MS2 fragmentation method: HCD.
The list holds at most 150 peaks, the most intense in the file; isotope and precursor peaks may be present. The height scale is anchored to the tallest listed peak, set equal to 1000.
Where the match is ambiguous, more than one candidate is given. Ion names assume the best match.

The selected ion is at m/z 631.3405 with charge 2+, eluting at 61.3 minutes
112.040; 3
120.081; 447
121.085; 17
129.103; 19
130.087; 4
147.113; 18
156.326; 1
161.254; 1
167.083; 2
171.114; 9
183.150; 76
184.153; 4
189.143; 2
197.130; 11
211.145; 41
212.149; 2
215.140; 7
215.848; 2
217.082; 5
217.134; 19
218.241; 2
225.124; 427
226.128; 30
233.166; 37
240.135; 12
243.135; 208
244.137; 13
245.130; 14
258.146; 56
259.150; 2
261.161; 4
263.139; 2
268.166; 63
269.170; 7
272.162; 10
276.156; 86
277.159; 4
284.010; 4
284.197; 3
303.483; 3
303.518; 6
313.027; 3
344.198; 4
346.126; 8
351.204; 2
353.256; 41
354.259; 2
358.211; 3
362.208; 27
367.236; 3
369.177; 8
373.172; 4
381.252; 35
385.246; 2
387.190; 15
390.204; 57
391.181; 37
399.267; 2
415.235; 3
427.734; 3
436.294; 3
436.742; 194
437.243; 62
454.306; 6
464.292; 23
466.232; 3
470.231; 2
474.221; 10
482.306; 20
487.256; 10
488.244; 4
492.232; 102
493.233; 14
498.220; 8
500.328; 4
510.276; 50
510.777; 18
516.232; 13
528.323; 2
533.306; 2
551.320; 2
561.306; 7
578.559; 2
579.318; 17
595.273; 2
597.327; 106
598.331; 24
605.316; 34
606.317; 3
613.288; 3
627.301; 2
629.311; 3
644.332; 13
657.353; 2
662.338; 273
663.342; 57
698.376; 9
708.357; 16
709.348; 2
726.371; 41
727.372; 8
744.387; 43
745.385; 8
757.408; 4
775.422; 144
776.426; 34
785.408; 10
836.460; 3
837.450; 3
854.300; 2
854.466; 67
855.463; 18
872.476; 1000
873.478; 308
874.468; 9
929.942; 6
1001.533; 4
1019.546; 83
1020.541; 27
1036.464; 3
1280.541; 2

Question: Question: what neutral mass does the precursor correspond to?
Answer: Using (m/z − 1.00728) × 2, the mass is 1260.666 Da.

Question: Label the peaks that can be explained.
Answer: 147.113 y(1) +K, 276.156 y(2) +E, 391.181 y(3) +D, 492.232 y(4) +T, 605.316 y(5) +L, 662.338 y(6) +G, 775.422 y(7) +L, 872.476 y(8) +P, 436.742 y(8)^2, 1019.546 y(9) +F, 510.276 y(9)^2, 243.135 b(2) +(+42.01)-SL, 390.204 b(3) +F, 487.256 b(4) +P, 129.103 y(1)-H2O, 130.087 y(1)-NH3, 258.146 y(2)-H2O, 373.172 y(3)-H2O, 474.221 y(4)-H2O, 644.332 y(6)-H2O, 757.408 y(7)-H2O, 854.466 y(8)-H2O, 427.734 y(8)-H2O^2, 1001.533 y(9)-H2O, 225.124 b(2)-H2O, 215.140 a(2), 362.208 a(3), 171.114 LG internal, 183.150 PL-CO internal, 211.145 PL internal, 217.082 TD internal, 217.134 FP-CO internal, 233.166 LF-CO internal, 245.130 FP internal, 261.161 LF internal, 268.166 PLG internal, 272.162 GLT internal, 284.197 LGL internal, 346.126 TDE internal, 358.211 LFP internal, 381.252 PLGL internal, 385.246 LGLT internal, 387.190 GLTD internal, 415.235 FPLG internal, 597.327 PLGLTD internal, 120.081 Imm-F, 121.085 Imm-F M+1, 184.153 PL-CO internal M+1, 212.149 PL internal M+1, 226.128 b(2)-H2O M+1, 244.137 b(2) M+1, 259.150 y(2)-H2O M+1, 269.170 PLG internal M+1, 277.159 y(2) M+1, 437.243 y(8)^2 M+1, 493.233 y(4) M+1, 510.777 y(9)^2 M+1, 598.331 PLGLTD internal M+1, 606.317 y(5) M+1, 663.342 y(6) M+1, 776.426 y(7) M+1, 855.463 y(8)-H2O M+1, 873.478 y(8) M+1, 1020.541 y(9) M+1

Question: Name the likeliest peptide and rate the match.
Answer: (+42.01)-SLFPLGLTDEK
Probability correct: 0.99

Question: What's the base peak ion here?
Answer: m/z 872.476 is assigned as y(8), that is, the last 8 residues (PLGLTDEK), charge 1+.

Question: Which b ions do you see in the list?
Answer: b2, b3 and b4.

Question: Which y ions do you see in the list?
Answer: y1, y2, y3, y4, y5, y6, y7, y8 and y9.

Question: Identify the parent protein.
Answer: Coiled-coil domain-containing protein 91 (CCDC91, Q7Z6B0), residues 101 to 111.